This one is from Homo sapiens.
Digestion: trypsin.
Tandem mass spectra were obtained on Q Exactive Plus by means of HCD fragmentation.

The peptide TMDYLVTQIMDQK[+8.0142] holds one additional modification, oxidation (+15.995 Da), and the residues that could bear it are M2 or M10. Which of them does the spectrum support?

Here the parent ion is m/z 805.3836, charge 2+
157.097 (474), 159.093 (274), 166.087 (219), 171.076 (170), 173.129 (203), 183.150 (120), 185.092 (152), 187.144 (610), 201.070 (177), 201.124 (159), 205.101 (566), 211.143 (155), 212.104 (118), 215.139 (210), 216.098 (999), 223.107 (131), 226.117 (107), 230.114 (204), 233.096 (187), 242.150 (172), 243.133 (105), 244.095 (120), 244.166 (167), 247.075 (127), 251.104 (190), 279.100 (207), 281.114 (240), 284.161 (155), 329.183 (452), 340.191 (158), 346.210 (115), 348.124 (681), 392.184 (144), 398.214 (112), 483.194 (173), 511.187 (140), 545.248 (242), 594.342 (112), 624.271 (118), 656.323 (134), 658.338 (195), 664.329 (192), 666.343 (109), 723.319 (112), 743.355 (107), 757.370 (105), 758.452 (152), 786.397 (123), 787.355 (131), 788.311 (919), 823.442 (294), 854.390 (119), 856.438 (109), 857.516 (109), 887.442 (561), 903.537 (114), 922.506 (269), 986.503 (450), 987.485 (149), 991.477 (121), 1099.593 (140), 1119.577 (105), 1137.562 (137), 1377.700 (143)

What is seen for b3+ at 348.124, y7+ at 887.442 and y8+ at 986.503 fits M10 and does not fit M2. The site is M10, that is, TMDYLVTQIM[+15.9949]DQK[+8.0142].

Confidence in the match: 0.90
Annotated peaks: 348.124 is b3+; 205.101 is a2+; 887.442 is y7+; 329.183 is internal VTQ; 986.503 is y8+; 823.442 is y7-CH4SO+; 922.506 is y8-CH4SO+; 545.248 is y4+; 658.338 is y5+; 233.096 is b2+; 483.194 is a4+; 392.184 is internal DYL; 1099.593 is y9+; 511.187 is b4+; 786.397 is y6+; 624.271 is b5+; 398.214 is y3+